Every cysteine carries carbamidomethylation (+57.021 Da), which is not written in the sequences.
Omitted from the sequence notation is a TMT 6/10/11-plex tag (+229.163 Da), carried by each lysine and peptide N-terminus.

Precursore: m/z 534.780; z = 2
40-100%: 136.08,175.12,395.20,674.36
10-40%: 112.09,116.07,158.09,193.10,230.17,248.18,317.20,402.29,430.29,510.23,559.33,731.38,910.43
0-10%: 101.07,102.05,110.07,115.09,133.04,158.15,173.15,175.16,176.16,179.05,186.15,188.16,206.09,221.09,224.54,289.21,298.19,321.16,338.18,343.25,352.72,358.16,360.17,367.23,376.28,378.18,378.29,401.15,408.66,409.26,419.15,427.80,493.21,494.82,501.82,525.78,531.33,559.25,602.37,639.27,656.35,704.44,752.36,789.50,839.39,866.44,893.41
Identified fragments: 102.05 imm E, 112.09 imm R-NH3, 136.08 imm Y, 158.09 y1-NH3, 175.12 y1, 193.10 internal GY-CO, 221.09 internal GY, 230.17 intact tag, 289.21 a1, 317.20 b1, 321.16 y2-NH3, 338.18 y2, 358.16 internal IED, 378.18 y3-NH3, 395.20 y3, 402.29 a2, 430.29 b2, 493.21 y4-NH3, 510.23 y4, 525.78 precursor-H2O++, 531.33 a3, 559.33 b3, 639.27 y5, 674.36 b4, 731.38 b5, 752.36 y6
ID: SIEDGYR
Confidence in the match: almost certain, 99%
Calculated mass: 1067.5450 Da; Explained intensity: 76%; Bond coverage: 6 of 6; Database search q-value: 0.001; Protein match: Ephrin type-A receptor 1 (EPHA1, P21709); Location: 838-844; Observed mass: 1067.545 Da; Residues whose order the peaks leave open: none

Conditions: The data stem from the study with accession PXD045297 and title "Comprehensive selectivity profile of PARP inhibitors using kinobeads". Biological source: Homo sapiens. Experimental condition: material: lysate mix of HEK293, K-562, HepG2 cells and placenta; method: kinobeads pull-down, TMT labelled. Proteins were subjected to digestion with trypsin.